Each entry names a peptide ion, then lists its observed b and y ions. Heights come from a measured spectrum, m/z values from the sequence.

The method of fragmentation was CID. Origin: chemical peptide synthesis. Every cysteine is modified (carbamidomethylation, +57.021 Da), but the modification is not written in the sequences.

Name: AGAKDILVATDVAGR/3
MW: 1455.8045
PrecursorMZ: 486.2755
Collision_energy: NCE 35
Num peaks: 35
175.1190 8 y1
200.1030 3 b3
201.6266 8 y4++
232.1404 30 y2
259.1401 8 y5++
303.1775 48 y3
309.6639 25 y6++
328.1979 3 b4
335.2001 15 b7++
345.1825 33 y7++
384.7343 70 b8++
394.7167 23 y8++
402.2459 38 y4
420.2529 72 b9++
443.2249 28 b5
451.2587 17 y9++
470.7767 73 b10++
507.8008 5 y10++
517.2729 52 y5
528.2902 87 b11++
556.3090 13 b6
565.3142 5 y11++
577.8244 100 b12++
613.3430 75 b13++
618.3206 53 y6
629.3617 28 y12++
641.8537 8 b14++
664.8802 5 y13++
669.3930 50 b7
689.3577 28 y7
693.3910 3 y14++
768.4614 43 b8
788.4261 7 y8
839.4985 17 b9
1055.5731 3 b11

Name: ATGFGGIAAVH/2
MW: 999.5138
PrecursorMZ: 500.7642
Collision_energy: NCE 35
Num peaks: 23
156.0768 5 y1
173.0921 10 b2
230.1135 2 b3
255.1452 5 y2
284.1661 1 y6++
312.6768 1 y7++
326.1823 16 y3
377.1819 23 b4
386.2110 5 y8++
397.2194 37 y4
414.7218 23 y9++
434.2034 16 b5
465.2456 20 y10++
491.2249 90 b6
510.3035 8 y5
567.3250 31 y6
604.3090 14 b7
624.3464 100 y7
675.3461 7 b8
746.3832 2 b9
771.4148 16 y8
828.4363 62 y9
845.4516 6 b10

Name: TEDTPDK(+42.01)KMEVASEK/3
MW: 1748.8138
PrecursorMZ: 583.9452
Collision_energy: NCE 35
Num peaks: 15
231.0975 8 b2
346.1245 2 b3
434.2245 1 y4
447.1722 4 b4
533.2930 2 y5
544.2249 1 b5
546.2919 9 y9++
609.2714 1 b10++
652.3317 12 y11++
659.2519 3 b6
662.3356 1 y6
702.8556 8 y12++
760.3691 100 y13++
793.3760 2 y7
824.8904 3 y14++

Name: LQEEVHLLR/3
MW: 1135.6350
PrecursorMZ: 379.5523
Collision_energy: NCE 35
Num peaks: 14
175.1190 3 y1
242.1499 34 b2
269.6766 10 y4++
288.2030 6 y2
319.2108 36 y5++
368.6848 21 b6++
371.1925 6 b3
401.2871 13 y3
425.2269 2 b7++
448.2534 100 y7++
500.2351 6 b4
512.2827 29 y8++
538.3460 5 y4
637.4144 2 y5

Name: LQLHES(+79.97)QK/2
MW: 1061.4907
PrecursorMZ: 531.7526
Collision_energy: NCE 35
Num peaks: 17
242.1499 89 b2
275.1714 13 y2
311.1714 1 b5++
354.6393 1 y5++
355.2340 25 b3
411.1813 14 y6++
442.1697 21 y3
458.6999 3 b7++
475.2106 7 y7++
492.2929 46 b4
571.2123 14 y4
621.3355 29 b5
708.2712 47 y5
788.3339 5 b6
821.3553 100 y6
916.3924 6 b7
949.4139 1 y7

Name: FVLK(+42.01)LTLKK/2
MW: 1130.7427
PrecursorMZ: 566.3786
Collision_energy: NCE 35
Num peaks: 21
245.1734 1 y4++
247.1441 24 b2
275.2078 9 y2
322.2125 1 b5++
360.2282 7 b3
372.7364 1 b6++
386.7682 5 y6++
388.2918 11 y3
429.2784 2 b7++
443.3102 88 y7++
489.3395 25 y4
493.3259 22 b8++
530.3337 25 b4
602.4236 39 y5
643.4178 12 b5
744.4655 10 b6
772.5291 45 y6
857.5495 14 b7
885.6132 100 y7
984.6816 7 y8
985.6445 26 b8

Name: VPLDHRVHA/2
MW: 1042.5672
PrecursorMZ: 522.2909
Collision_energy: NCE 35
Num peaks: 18
197.1284 4 b2
227.1139 3 y2
281.6528 2 b5++
310.2125 5 b3
326.1823 7 y3
367.6883 2 y6++
409.2376 2 b7++
424.2303 7 y7++
425.2395 31 b4
472.7567 100 y8++
477.7670 55 b8++
482.2834 8 y4
562.2984 2 b5
619.3423 36 y5
718.3995 3 b6
734.3693 12 y6
817.4679 6 b7
847.4533 11 y7

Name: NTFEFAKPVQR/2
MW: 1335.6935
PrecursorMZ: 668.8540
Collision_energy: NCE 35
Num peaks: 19
216.0979 6 b2
303.1775 3 y2
363.1663 10 b3
402.2459 2 y3
423.2532 10 y7++
487.7745 11 y8++
492.2089 14 b4
499.2987 100 y4
517.7689 3 b9++
561.3087 41 y9++
611.8326 11 y10++
627.3937 41 y5
639.2773 16 b5
698.4308 35 y6
710.3144 13 b6
845.4992 36 y7
974.5418 17 y8
1121.6102 6 y9
1162.5891 3 b10

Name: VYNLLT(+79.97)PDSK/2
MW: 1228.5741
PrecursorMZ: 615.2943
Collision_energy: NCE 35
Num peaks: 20
234.1448 6 y2
263.1390 12 b2
314.1229 4 y5++
349.1718 3 y3
370.6649 4 y6++
377.1819 20 b3
427.2070 7 y7++
446.2245 36 y4
484.2285 100 y8++
490.2660 21 b4
565.7601 70 y9++
603.3501 34 b5
627.2385 29 y5
740.3226 52 y6
784.3641 4 b6
853.4067 18 y7
967.4496 42 y8
996.4438 7 b8
1083.4758 2 b9
1130.5129 1 y9

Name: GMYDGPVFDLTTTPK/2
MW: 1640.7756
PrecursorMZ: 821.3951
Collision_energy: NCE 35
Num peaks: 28
244.1656 6 y2
345.2133 9 y3
352.1326 4 b3
446.2609 7 y4
467.1595 11 b4
511.2819 1 y9++
524.1810 8 b5
547.3086 19 y5
559.8082 5 y10++
588.3190 10 y11++
621.2337 2 b6
645.8325 6 y12++
660.3926 11 y6
720.3021 24 b7
727.3641 100 y13++
775.4196 44 y7
867.3705 15 b8
922.4880 63 y8
982.3975 8 b9
1021.5565 4 y9
1095.4816 13 b10
1118.6093 86 y10
1175.6306 77 y11
1196.5293 7 b11
1290.6576 48 y12
1297.5769 10 b12
1398.6246 15 b13
1453.7209 6 y13

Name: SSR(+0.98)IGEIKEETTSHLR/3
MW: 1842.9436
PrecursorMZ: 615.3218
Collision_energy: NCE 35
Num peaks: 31
175.1190 1 y1
256.6506 1 y4++
288.2030 4 y2
307.1745 1 y5++
316.1559 2 b6++
332.1565 19 b3
357.6983 7 y6++
422.2196 5 y7++
425.2619 6 y3
445.2405 7 b4
486.7409 4 y8++
501.2667 2 b9++
502.2620 2 b5
512.2939 11 y4
550.7884 11 y9++
565.7880 3 b10++
607.3304 22 y10++
671.8517 12 y11++
700.3624 100 y12++
710.3517 1 b13++
714.3893 11 y6
744.3887 4 b7
756.9045 74 y13++
778.8812 2 b14++
835.4232 21 b15++
843.4319 3 y7
872.4836 1 b8
972.4745 5 y8
1001.5262 2 b9
1100.5695 1 y9
1130.5688 1 b10

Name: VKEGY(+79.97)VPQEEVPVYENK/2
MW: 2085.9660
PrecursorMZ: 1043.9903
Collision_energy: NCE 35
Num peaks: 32
357.2133 2 b3
390.1983 2 y3
489.2505 3 y8++
553.2617 10 y4
617.8011 4 y10++
620.2683 1 b10++
652.3301 3 y5
657.2643 6 b5
666.3275 4 y11++
718.3289 2 b12++
749.3828 52 y6
756.3328 37 b6
837.3766 5 y13++
848.4512 12 y7
849.3948 3 b14++
853.3856 8 b7
930.4086 7 y15++
970.9375 8 b16++
977.4938 9 y8
981.4442 11 b8
994.4561 15 y16++
1106.5364 6 y9
1110.4867 8 b9
1234.5950 1 y10
1239.5293 11 b10
1331.6478 100 y11
1338.5978 59 b11
1430.7162 13 y12
1534.7189 8 b13
1697.7822 3 b14
1730.7673 4 y14
1826.8248 3 b15